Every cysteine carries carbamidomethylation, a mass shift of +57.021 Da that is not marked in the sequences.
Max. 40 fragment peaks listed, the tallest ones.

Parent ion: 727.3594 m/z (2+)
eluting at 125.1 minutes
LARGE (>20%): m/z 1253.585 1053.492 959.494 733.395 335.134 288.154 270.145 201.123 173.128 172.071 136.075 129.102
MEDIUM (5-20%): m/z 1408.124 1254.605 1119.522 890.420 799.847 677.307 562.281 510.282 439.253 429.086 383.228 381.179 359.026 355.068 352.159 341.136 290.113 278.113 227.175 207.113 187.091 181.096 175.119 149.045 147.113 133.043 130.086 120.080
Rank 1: TVSIYNVDNETAK
Match probability: 99%
Formula: C62H100N16O24; Calculated mass: 1452.7096 Da; Precursor error: -3.7 ppm; Share of listed intensity explained: 52%; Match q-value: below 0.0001; Neutral mass: 1452.704 Da
Assigned peaks: 129.102 y1-H2O, 130.086 y1-NH3, 136.075 Y immonium, 147.113 y1, 173.128 a2, 201.123 b2, 270.145 b3-H2O, 278.113 internal YN, 288.154 b3, 383.228 b4-H2O, 562.281 y5, 677.307 y6, 890.420 y8, 1053.492 y9, 1253.585 y11
Probable co-eluting peptide: GNYCPEGAYGPIR (2+), giving 172.071 b2, 175.119 y1, 335.134 b3, 733.395 y7, 959.494 y9, 1119.522 y10

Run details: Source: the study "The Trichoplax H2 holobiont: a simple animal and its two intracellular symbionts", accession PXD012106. Source organism: Trichoplax sp. H2. Recorded for this sample: material: whole animals. Cleaved with trypsin. Fragmentation by HCD; spectra measured on Q Exactive.